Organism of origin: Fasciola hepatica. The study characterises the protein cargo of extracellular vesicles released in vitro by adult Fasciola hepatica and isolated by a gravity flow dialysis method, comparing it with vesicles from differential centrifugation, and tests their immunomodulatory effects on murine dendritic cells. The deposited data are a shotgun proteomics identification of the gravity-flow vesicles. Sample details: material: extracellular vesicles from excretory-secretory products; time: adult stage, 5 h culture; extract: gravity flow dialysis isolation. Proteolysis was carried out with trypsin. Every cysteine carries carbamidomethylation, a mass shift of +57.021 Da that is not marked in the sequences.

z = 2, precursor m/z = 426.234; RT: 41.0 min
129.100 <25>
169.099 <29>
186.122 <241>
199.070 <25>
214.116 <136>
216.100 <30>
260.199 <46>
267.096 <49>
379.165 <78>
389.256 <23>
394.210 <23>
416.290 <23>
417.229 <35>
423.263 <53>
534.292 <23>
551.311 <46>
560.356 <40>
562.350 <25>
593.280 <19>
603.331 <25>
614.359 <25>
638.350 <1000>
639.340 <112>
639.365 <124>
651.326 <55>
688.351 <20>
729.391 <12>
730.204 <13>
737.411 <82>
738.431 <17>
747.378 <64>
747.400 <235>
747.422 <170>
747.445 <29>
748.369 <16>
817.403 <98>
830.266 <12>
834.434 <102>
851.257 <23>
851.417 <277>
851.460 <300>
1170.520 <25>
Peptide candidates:
- NVSQYIK	confident
Mods: none | Formula: C38H62N10O12 | Theoretical neutral mass: 850.4549 Da | Bond coverage: 5 of 6 | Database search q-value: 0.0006 | Neutral mass: 850.453 Da | Residues whose order the peaks leave open: I6-K7
Peaks accounted for: y_1-H2O 129.100, a_2 186.122, b_2 214.116, y_2 260.199, prec-H2O^2+ 417.229, y_3 423.263, y_4-NH3 534.292, y_4 551.311, y_5 638.350, y_6 737.411, prec 851.460